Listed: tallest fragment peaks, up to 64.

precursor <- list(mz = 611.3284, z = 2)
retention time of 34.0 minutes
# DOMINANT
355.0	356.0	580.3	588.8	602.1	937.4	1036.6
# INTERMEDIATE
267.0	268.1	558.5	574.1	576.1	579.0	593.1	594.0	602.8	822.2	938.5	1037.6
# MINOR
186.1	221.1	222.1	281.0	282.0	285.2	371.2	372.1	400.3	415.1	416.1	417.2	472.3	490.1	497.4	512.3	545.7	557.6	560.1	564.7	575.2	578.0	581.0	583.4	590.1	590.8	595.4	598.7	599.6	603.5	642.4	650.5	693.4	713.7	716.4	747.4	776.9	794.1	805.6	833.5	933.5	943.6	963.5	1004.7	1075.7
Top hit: K[Carbamidomethyl]VDELYQAAK
Estimated probability: 65%
Other contenders: [Carbamidomethyl]-KVDELYQAAK [25%]
Same sequence; the site is what is uncertain.
Protein's organism: Staphylococcus aureus
Measured neutral mass: 1220.642 Da
Ions assigned under the best match:
285.2	b2
417.2	y4
512.3	b4-NH3
580.3	y5
602.1	p-H2O²⁺
642.4	b5
693.4	y6
933.5	b7
937.4	y8
938.5	y8 M+1
1004.7	b8
1036.6	y9
1037.6	y9 M+1
1075.7	b9

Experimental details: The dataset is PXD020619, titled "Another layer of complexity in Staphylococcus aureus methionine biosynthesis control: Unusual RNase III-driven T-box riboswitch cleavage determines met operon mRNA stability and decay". The material is from Staphylococcus aureus subsp. aureus str. Newman. Conditions of this sample: strain: Newman; material: cells; medium: chemically defined medium without methionine; treatment: methionine addition after methionine deprivation; dose: 10 mM methionine; time: 240 min after methionine addition; method: Orbitrap Elite, label-free. enzyme=trypsin. The fragmentation method was CID. Fragments were measured at unit resolution, so match them within 0.5 m/z.